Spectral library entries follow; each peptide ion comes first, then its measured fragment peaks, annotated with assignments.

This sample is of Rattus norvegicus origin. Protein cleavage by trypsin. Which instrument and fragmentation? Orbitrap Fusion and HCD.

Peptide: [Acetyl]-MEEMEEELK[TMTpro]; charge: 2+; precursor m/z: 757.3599
m/z 120.081, Int. 17
m/z 136.076, Int. 6
m/z 146.064, Int. 26 "a1+"
m/z 166.087, Int. 2
m/z 167.056, Int. 7
m/z 167.082, Int. 8
m/z 174.059, Int. 57 "b1+"
m/z 175.120, Int. 5
m/z 183.113, Int. 1
m/z 185.093, Int. 2
m/z 195.077, Int. 4
m/z 197.129, Int. 3
m/z 213.087, Int. 6
m/z 215.085, Int. 4
m/z 221.085, Int. 3
m/z 225.043, Int. 10
m/z 227.040, Int. 1
m/z 230.171, Int. 17
m/z 231.098, Int. 13 "int EE-CO"
m/z 232.178, Int. 2
m/z 233.096, Int. 9 "int EM-CO"
m/z 233.181, Int. 6
m/z 239.095, Int. 11
m/z 241.082, Int. 41 "int EE-H2O"
m/z 241.093, Int. 3
m/z 243.080, Int. 6 "int EM-H2O"
m/z 244.065, Int. 3
m/z 259.093, Int. 100 "int EE"
m/z 261.091, Int. 26 "int EM"
m/z 269.129, Int. 6
m/z 278.114, Int. 3
m/z 296.125, Int. 3
m/z 299.062, Int. 4
m/z 303.101, Int. 65 "b2+"
m/z 305.215, Int. 16 "intact tag"
m/z 323.226, Int. 4
m/z 352.115, Int. 3
m/z 370.125, Int. 3 "int EEE-H2O"
m/z 372.123, Int. 9 "int EEM-H2O"
m/z 388.136, Int. 4 "int EEE"
m/z 388.289, Int. 7
m/z 390.133, Int. 12 "int EEM"
m/z 404.150, Int. 4 "a3+"
m/z 414.134, Int. 4 "b3-H2O+"
m/z 418.300, Int. 3
m/z 432.145, Int. 62 "b3+"
m/z 434.258, Int. 5
m/z 450.318, Int. 3
m/z 451.321, Int. 99 "y1+"
m/z 469.176, Int. 2
m/z 501.166, Int. 3
m/z 519.177, Int. 3 "int EEME"
m/z 535.306, Int. 9
m/z 563.186, Int. 7 "b4+"
m/z 564.406, Int. 40 "y2+"
m/z 580.363, Int. 2
m/z 675.438, Int. 5 "y3-H2O+"
m/z 693.449, Int. 17 "y3+"
m/z 804.480, Int. 4 "y4-H2O+"
m/z 822.491, Int. 11 "y4+"
m/z 831.421, Int. 3
m/z 933.521, Int. 2 "y5-H2O+"
m/z 951.534, Int. 5 "y5+"
m/z 996.501, Int. 4
Estimated confidence: 99%